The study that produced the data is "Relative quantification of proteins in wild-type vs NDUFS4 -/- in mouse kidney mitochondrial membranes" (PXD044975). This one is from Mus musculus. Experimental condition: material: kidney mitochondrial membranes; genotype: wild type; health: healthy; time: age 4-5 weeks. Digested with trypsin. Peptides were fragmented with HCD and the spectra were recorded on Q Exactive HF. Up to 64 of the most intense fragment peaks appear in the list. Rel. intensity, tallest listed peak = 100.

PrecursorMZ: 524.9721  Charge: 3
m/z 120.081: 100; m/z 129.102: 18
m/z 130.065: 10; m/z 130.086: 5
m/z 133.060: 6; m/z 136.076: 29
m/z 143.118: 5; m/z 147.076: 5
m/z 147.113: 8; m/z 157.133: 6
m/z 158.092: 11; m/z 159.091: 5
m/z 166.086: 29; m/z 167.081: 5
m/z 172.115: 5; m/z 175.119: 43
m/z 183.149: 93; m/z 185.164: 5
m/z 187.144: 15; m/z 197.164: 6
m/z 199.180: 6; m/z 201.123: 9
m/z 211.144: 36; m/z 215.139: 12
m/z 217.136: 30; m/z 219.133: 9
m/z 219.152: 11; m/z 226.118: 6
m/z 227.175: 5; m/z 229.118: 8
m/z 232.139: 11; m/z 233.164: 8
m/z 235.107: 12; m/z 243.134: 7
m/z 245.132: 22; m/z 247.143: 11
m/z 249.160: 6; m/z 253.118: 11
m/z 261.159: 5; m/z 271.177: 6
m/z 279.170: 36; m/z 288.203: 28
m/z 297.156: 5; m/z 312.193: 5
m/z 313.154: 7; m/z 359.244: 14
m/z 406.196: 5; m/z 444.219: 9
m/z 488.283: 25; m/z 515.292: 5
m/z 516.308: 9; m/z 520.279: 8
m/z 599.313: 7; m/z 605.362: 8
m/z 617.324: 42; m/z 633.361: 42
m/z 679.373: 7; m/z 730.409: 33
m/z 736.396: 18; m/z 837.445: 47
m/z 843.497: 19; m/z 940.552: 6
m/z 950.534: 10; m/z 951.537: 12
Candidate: KVEYIPLLEEALR (very high)
Elemental formula: C73H121N17O21
Theoretical neutral mass: 1571.8923 Da
Intensity explained: 34%
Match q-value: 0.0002
Protein: Acyl-CoA synthetase short-chain family member 3, mitochondrial (Acss3, Q14DH7)
Position in protein: 226-238
Protein's organism: Mus musculus
Measured neutral mass: 1571.894 Da
Order not shown by the fragments: K1-Y4
Ion assignments: 136.08 imm Y, 158.09 y1-NH3, 175.12 y1, 211.14 b2-NH3, 271.18 y2-NH3, 288.20 y2, 359.24 y3, 406.20 int EYI, 488.28 y4, 520.28 b4, 599.31 y5-H2O, 605.36 a5, 617.32 y5, 633.36 b5, 730.41 b6, 843.50 b7, 940.55 y8